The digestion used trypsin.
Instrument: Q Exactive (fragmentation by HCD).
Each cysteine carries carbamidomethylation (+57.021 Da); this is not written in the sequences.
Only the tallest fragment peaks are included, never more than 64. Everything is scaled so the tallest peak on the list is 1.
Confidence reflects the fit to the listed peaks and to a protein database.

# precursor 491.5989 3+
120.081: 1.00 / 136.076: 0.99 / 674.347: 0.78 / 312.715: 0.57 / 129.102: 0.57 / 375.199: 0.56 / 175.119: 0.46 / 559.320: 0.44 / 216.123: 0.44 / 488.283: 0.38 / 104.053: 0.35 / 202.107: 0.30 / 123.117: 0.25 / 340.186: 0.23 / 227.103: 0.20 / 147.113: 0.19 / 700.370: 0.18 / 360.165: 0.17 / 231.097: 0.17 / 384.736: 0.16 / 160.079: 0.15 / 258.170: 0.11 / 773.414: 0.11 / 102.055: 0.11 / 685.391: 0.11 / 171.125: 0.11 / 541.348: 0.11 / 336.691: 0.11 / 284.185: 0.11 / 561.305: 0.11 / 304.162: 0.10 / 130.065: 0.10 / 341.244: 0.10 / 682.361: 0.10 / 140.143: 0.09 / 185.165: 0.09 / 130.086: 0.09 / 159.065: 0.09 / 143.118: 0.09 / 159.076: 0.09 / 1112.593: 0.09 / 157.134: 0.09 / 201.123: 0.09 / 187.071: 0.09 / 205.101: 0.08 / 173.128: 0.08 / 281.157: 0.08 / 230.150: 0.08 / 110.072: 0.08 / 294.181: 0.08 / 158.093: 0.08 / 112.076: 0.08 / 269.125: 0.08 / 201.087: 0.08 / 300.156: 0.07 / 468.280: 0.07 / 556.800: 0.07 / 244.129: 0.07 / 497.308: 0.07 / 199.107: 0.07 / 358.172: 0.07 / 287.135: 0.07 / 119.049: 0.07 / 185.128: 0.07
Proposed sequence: MTKPELVDALAER [99%]
Formula: C63H109N17O21S
Monoisotopic mass: 1471.7705 Da
Mass error: +3.0 ppm
Protein: DNA-binding protein HU (hup, B5Y7J1)
Taxon: Coprothermobacter proteolyticus
Measured neutral mass: 1471.775 Da
Order taken from the database: M1-K3, P4-L6
Peak assignments:
120.081: 1.00 = unassigned / 136.076: 0.99 = unassigned / 674.347: 0.78 = y6 / 312.715: 0.57 = unassigned / 129.102: 0.57 = unassigned / 375.199: 0.56 = y3 / 175.119: 0.46 = y1 / 559.320: 0.44 = y5 / 216.123: 0.44 = unassigned / 488.283: 0.38 = y4 / 104.053: 0.35 = immonium M / 202.107: 0.30 = unassigned / 123.117: 0.25 = unassigned / 340.186: 0.23 = internal-PEL / 227.103: 0.20 = unassigned / 147.113: 0.19 = unassigned / 700.370: 0.18 = b6 / 360.165: 0.17 = unassigned / 231.097: 0.17 = unassigned / 384.736: 0.16 = unassigned / 160.079: 0.15 = unassigned / 258.170: 0.11 = unassigned / 773.414: 0.11 = y7 / 102.055: 0.11 = immonium E / 685.391: 0.11 = unassigned / 171.125: 0.11 = unassigned / 541.348: 0.11 = unassigned / 336.691: 0.11 = unassigned / 284.185: 0.11 = unassigned / 561.305: 0.11 = unassigned / 304.162: 0.10 = y2 / 130.065: 0.10 = unassigned / 341.244: 0.10 = unassigned / 682.361: 0.10 = b6-H2O / 140.143: 0.09 = unassigned / 185.165: 0.09 = unassigned / 130.086: 0.09 = unassigned / 159.065: 0.09 = unassigned / 143.118: 0.09 = unassigned / 159.076: 0.09 = unassigned / 1112.593: 0.09 = y10 / 157.134: 0.09 = unassigned / 201.123: 0.09 = unassigned / 187.071: 0.09 = unassigned / 205.101: 0.08 = a2 / 173.128: 0.08 = unassigned / 281.157: 0.08 = unassigned / 230.150: 0.08 = unassigned / 110.072: 0.08 = unassigned / 294.181: 0.08 = unassigned / 158.093: 0.08 = y1-NH3 / 112.076: 0.08 = unassigned / 269.125: 0.08 = unassigned / 201.087: 0.08 = unassigned / 300.156: 0.07 = internal-DAL / 468.280: 0.07 = internal-KPEL / 556.800: 0.07 = y10^2 / 244.129: 0.07 = unassigned / 497.308: 0.07 = unassigned / 199.107: 0.07 = unassigned / 358.172: 0.07 = y3-NH3 / 287.135: 0.07 = y2-NH3 / 119.049: 0.07 = unassigned / 185.128: 0.07 = unassigned